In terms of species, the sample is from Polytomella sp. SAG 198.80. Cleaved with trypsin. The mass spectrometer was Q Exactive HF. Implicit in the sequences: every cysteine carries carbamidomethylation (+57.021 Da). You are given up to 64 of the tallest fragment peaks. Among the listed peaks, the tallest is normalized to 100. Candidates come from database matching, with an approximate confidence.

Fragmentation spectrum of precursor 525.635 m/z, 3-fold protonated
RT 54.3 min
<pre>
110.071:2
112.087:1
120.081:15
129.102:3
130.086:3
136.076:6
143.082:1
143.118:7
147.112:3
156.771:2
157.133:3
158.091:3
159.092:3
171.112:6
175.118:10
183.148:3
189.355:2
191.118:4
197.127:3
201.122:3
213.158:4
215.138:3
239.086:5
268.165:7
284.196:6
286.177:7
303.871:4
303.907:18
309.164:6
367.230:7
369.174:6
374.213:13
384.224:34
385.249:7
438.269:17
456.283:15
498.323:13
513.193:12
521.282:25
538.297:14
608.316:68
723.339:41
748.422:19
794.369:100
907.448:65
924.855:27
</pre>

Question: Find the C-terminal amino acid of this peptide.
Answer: The residue is arginine (R).

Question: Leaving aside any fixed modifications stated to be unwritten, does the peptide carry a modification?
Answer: No, nothing to report.

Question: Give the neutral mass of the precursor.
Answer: Mass (neutral) 1573.883 Da, computed as (m/z − 1.00728) × 3.

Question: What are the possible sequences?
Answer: AVLTAIVLADSFAQR
ID confidence: 99%

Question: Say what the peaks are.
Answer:
  175.118 y1
  374.213 y3
  521.282 y4
  608.316 y5
  723.339 y6
  794.369 y7
  907.448 y8
  171.112 b2
  284.196 b3
  385.249 b4
  456.283 b5
  158.091 y1-NH3
  367.230 b4-H2O
  438.269 b5-H2O
  143.118 a2
  197.127 internal LT-H2O
  213.158 internal VL
  215.138 internal LT
  268.165 internal LTA-H2O
  286.177 internal LTA
  112.087 imm R-NH3
  120.081 imm F